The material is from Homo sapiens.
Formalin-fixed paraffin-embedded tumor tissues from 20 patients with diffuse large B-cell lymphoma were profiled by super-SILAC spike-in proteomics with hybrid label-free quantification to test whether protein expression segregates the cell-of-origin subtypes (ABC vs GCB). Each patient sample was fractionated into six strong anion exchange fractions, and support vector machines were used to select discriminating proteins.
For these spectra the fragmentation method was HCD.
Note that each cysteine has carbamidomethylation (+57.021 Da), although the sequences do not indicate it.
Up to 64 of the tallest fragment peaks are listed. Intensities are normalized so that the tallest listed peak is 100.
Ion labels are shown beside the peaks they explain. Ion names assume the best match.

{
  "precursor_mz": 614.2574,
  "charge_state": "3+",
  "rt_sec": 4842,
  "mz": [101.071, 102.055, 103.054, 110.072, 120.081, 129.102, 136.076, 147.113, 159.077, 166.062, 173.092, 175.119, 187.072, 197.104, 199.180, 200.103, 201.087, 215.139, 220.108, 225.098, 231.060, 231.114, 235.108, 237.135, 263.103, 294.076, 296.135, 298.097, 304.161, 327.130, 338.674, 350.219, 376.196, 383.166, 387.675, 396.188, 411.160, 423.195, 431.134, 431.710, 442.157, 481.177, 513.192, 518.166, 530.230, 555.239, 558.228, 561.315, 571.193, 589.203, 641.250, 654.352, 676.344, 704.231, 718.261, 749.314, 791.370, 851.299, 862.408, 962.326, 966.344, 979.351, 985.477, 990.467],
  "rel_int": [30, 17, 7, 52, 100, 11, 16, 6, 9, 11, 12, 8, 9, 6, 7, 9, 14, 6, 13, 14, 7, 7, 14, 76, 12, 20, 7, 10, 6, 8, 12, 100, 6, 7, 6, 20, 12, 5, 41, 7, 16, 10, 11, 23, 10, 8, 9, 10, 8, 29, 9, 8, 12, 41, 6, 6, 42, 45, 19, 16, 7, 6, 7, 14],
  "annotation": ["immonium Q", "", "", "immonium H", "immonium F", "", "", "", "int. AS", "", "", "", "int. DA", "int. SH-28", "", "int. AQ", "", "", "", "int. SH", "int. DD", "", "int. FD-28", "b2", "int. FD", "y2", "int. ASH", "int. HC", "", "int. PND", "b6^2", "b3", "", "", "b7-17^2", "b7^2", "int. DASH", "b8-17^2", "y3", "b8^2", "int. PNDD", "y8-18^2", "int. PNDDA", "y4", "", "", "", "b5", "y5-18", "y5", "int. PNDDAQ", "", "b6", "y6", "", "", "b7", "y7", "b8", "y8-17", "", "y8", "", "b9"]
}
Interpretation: VHIPNDDAQFDASHCD (near certain, 99%)
Modified residues: only the fixed ones
Precursor mass error: +1.2 ppm
Cleavages seen: 12 of 15
Measured neutral mass: 1839.750 Da
Order taken from the database: V1-H2, P4-N5, C15-D16